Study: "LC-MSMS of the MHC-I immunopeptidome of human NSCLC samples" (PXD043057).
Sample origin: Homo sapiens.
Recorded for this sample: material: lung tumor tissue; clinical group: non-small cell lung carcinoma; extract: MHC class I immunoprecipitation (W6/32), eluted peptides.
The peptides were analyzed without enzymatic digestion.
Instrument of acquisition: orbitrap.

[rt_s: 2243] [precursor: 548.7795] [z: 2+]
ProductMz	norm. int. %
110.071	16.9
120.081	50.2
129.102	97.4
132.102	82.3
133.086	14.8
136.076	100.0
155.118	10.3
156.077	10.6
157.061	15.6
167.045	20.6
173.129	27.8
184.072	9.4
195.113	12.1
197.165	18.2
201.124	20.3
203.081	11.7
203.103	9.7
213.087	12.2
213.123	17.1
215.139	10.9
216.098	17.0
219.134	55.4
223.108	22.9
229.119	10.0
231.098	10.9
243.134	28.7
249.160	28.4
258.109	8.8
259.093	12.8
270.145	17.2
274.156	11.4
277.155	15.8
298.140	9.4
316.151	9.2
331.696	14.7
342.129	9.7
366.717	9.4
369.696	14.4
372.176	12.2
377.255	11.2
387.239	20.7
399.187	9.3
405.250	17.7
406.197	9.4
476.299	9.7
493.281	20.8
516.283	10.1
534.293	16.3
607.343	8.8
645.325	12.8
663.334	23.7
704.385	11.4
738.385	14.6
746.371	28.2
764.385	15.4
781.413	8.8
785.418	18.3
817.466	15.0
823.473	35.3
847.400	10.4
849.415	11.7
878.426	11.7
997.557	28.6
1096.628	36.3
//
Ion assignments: 132.102 [y1] | 136.076 [imm. Y] | 201.124 [y2-H2O] | 219.134 [y2] | 274.156 [b2-H2O] | 316.151 [y3-NH3] | 372.176 [int. LEE] | 377.255 [a3] | 387.239 [b3-H2O] | 405.250 [b3] | 406.197 [int. YLE] | 516.283 [b4-H2O] | 534.293 [b4] | 645.325 [b5-H2O] | 663.334 [b5] | 746.371 [b6-H2O] | 764.385 [b6] | 878.426 [b7]
Best candidate: KYLEETNSL, probability 99%
Modified residues: none
Formula: C48H77N11O18
Theoretical neutral mass: 1095.5448 Da
Precursor mass error: -0.3 ppm
Share of listed intensity explained: 36%
Cleavages seen: 6 of 8
Neutral mass: 1095.544 Da